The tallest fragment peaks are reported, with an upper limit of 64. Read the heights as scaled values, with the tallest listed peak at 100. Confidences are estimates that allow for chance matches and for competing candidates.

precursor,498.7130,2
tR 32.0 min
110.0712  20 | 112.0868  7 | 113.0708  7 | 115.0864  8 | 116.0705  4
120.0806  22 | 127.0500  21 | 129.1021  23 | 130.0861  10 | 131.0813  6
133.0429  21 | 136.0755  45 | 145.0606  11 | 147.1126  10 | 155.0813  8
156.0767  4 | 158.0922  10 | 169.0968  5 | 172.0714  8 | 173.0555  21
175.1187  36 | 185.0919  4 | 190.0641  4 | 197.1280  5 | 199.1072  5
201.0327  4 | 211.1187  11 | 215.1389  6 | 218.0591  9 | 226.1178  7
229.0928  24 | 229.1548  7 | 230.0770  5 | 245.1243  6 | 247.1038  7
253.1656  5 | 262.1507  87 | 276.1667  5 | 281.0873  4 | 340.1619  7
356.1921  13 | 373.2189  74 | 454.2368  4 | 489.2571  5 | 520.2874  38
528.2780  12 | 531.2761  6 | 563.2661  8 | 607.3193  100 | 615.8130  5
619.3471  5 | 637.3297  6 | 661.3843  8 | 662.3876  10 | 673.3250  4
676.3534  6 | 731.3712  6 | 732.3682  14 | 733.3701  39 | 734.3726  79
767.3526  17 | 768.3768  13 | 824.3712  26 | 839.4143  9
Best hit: GDGC(+57.02)SFPTR
Estimated confidence: very strong
Other possibilities: none in contention
Chemical formula: C40H61N13O15S
Theoretical neutral mass: 995.4131 Da
Share of listed intensity explained: 40%
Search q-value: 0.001
Source protein: Palmitoyltransferase ZDHHC20 (ZDHHC20, Q0VC89)
Organism: Bos taurus
Neutral mass: 995.411 Da
Specificity: one end was not made by the enzyme
Assignments: imm(R-NH3) = 112.0868, imm(F) = 120.0806, imm(C(cam)) = 133.0429, a2 = 145.0606, y1-NH3 = 158.0922, b2 = 173.0555, y1 = 175.1187, b3 = 230.0770, y2 = 276.1667, y3-NH3 = 356.1921, y3 = 373.2189, y4 = 520.2874, y5 = 607.3193, y6 = 767.3526, y7 = 824.3712

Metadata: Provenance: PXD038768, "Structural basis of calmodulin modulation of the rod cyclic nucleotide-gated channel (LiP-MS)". Source organism: Bos taurus. The digestion used trypsin. Fragmentation was carried out by HCD, with Orbitrap Exploris 480 as the instrument.